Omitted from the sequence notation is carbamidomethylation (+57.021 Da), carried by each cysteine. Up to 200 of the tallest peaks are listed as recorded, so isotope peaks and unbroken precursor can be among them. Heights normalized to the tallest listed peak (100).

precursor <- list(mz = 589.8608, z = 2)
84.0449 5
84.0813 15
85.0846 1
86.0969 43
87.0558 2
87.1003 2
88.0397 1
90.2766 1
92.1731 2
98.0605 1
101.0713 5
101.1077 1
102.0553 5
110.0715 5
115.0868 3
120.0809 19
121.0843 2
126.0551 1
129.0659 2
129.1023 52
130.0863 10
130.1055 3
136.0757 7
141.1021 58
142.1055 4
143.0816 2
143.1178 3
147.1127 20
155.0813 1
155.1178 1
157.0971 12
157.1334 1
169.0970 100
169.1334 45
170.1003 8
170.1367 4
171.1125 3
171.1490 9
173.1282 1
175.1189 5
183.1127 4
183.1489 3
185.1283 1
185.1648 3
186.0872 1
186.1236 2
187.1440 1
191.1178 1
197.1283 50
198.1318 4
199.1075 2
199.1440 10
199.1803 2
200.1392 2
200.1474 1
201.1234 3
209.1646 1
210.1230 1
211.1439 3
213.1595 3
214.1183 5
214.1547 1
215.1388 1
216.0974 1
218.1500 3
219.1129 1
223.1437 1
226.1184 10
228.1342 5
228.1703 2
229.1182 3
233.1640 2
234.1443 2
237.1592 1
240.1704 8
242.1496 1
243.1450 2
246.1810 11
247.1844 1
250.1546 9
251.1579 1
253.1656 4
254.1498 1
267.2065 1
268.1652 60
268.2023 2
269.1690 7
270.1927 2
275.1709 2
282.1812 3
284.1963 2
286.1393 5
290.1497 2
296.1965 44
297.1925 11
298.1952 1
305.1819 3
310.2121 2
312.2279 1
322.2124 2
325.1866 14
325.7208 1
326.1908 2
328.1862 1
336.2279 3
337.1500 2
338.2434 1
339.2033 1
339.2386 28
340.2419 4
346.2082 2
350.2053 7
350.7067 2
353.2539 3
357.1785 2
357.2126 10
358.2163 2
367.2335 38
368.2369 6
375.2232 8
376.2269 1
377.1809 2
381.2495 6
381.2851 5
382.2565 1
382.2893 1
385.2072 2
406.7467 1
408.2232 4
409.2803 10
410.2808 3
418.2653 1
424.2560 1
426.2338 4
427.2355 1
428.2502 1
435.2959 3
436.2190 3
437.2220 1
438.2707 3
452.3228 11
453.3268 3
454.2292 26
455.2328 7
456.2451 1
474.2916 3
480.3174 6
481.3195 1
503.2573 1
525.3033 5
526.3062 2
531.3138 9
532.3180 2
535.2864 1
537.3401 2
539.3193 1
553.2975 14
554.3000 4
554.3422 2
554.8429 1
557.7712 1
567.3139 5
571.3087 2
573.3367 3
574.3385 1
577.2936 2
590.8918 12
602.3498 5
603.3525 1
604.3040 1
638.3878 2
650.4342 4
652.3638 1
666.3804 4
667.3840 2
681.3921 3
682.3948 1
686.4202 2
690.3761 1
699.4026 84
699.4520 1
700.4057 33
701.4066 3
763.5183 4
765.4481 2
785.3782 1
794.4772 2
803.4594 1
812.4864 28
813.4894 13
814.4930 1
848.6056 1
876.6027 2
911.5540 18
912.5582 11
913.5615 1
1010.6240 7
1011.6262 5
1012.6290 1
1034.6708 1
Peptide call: APVVLPAGVEVK (secure, 99%)
Modified residues: none
Share of listed intensity explained: 81%
Bonds covered: 11 of 11
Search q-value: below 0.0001
Protein match: Large ribosomal subunit protein uL6 (rplF, B6EPU0)
Location: 7-18
Organism: Aliivibrio salmonicida
Order not fixed by the main ion series: none
Explained peaks:
y1	147.1127
y2	246.1810
y3	375.2232
y4	474.2916
y5	531.3138
y6	602.3498
y7	699.4026
y7^2	350.2053
y8	812.4864
y8^2	406.7467
y9	911.5540
y10	1010.6240
y11^2	554.3422
b2	169.0970
b3	268.1652
b4	367.2335
b5	480.3174
y1-H2O	129.1023
y1-NH3	130.0863
y2-H2O	228.1703
y3-H2O	357.2126
y7-H2O	681.3921
y8-H2O	794.4772
b3-H2O	250.1546
a2	141.1021
a3	240.1704
a4	339.2386
a5	452.3228
internal AG-CO	101.0713
internal AG	129.0659
internal PV-CO	169.1334
internal VV-CO	171.1490
internal LP-CO	183.1489
internal VL-CO	185.1648
internal PV	197.1283
internal VV	199.1440
internal VE-CO	201.1234
internal LP	211.1439
internal VL	213.1595
internal PAG	226.1184
internal AGV	228.1342
internal VE	229.1182
internal LPA	282.1812
internal GVE	286.1393
internal PVV	296.1965
internal VLP	310.2121
internal VVL	312.2279
internal PAGV	325.1866
internal VEV	328.1862
internal LPAG	339.2033
internal AGVE	357.1785
internal VLPA	381.2495
internal GVEV	385.2072
internal PVVL	409.2803
internal PAGVE	454.2292
internal PAGVEV	553.2975
imm(E-H2O)	84.0449
imm(K-NH3)	84.0813
imm(L/I)	86.0969
imm(K)	101.1077
imm(E)	102.0553
imm(K-NH3) iso1	85.0846
imm(L/I) iso1	87.1003
y1-H2O iso1	130.1055
a2 iso1	142.1055
b2 iso1	170.1003
internal PV-CO iso1	170.1367
internal PV iso1	198.1318
internal VV iso1	200.1474
y2 iso1	247.1844
b3-H2O iso1	251.1579
b3 iso1	269.1690
internal PAGV iso1	326.1908
a4 iso1	340.2419
y7^2 iso1	350.7067
y3-H2O iso1	358.2163
b4 iso1	368.2369
y3 iso1	376.2269
internal VLPA iso1	382.2565
internal PVVL iso1	410.2808
a5 iso1	453.3268
internal PAGVE iso1	455.2328
b5 iso1	481.3195
y5 iso1	532.3180
internal PAGVEV iso1	554.3000
y11^2 iso1	554.8429
y6 iso1	603.3525
y7-H2O iso1	682.3948
y7 iso1	700.4057
y7 iso2	701.4066
y8 iso1	813.4894
y8 iso2	814.4930
y9 iso1	912.5582
y9 iso2	913.5615
y10 iso1	1011.6262
y10 iso2	1012.6290
Further peaks fit a co-eluting peptide: GVKLEGQGAQILGAVAGAK/3 at m/z 589.68, with b2 157.0971, y2 218.1500, y3 275.1709, y4 346.2082, y7 573.3367, y8 686.4202

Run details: Sample species: Aliivibrio salmonicida LFI1238. Sample conditions: strain: LFI1238; medium: minimal medium with 1% beta-chitin as sole carbon source; time: mid-exponential phase. Digestion of the proteins employed trypsin. Instrument and fragmentation method: Q Exactive, HCD.